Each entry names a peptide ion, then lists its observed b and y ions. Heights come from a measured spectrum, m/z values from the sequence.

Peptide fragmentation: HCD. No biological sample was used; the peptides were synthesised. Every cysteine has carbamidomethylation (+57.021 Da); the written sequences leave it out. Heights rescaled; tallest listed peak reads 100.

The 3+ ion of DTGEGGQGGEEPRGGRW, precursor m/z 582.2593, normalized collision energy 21
- [217.08, 18] b2
- [274.10, 3] b3
- [364.70, 4] y6²⁺
- [403.15, 16] b4
- [429.22, 3] y7²⁺
- [460.17, 4] b5
- [517.19, 2] b6
- [522.25, 5] y9²⁺
- [550.77, 28] y10²⁺
- [614.79, 9] y11²⁺
- [643.31, 22] y12²⁺
- [645.25, 3] b7
- [671.82, 100] y13²⁺
- [736.34, 14] y14²⁺
- [764.85, 55] y15²⁺

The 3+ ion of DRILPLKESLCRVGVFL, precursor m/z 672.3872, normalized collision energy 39
- [132.10, 22] y1
- [249.66, 2] b4²⁺
- [272.14, 17] b2
- [279.17, 27] y2
- [298.18, 9] b5²⁺
- [385.22, 22] b3
- [482.28, 2] y8²⁺
- [483.29, 15] b8²⁺
- [498.30, 100] b4
- [526.81, 5] b9²⁺
- [595.36, 9] b5
- [654.36, 3] y11²⁺
- [690.43, 7] y6
- [708.44, 60] b6
- [741.42, 11] b12²⁺
- [819.46, 24] b14²⁺
- [836.54, 15] b7
- [850.46, 27] y7
- [869.00, 10] b15²⁺
- [942.53, 3] b16²⁺
- [963.54, 16] y8
- [965.58, 3] b8
- [1050.58, 40] y9
- [1052.61, 3] b9
- [1179.62, 31] y10
- [1307.71, 4] y11

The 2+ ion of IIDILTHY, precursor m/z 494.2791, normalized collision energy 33
- [182.08, 23] y1
- [227.18, 18] b2
- [319.14, 100] y2
- [342.20, 18] b3
- [420.19, 33] y3
- [533.27, 20] y4
- [646.36, 16] y5
- [761.38, 83] y6
- [874.47, 34] y7

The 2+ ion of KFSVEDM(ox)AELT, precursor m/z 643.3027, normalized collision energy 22
- [120.07, 14] y1
- [233.15, 32] y2
- [276.17, 2] b2
- [362.19, 2] y3
- [363.20, 2] b3
- [427.19, 4] b7²⁺
- [462.27, 7] b4
- [462.71, 6] b8²⁺
- [527.23, 52] b9²⁺
- [583.77, 48] b10²⁺
- [591.31, 6] b5
- [695.29, 2] y6
- [706.34, 3] b6
- [824.33, 2] y7
- [853.38, 7] b7
- [924.41, 14] b8
- [1010.43, 1] y9
- [1053.46, 100] b9
- [1166.54, 24] b10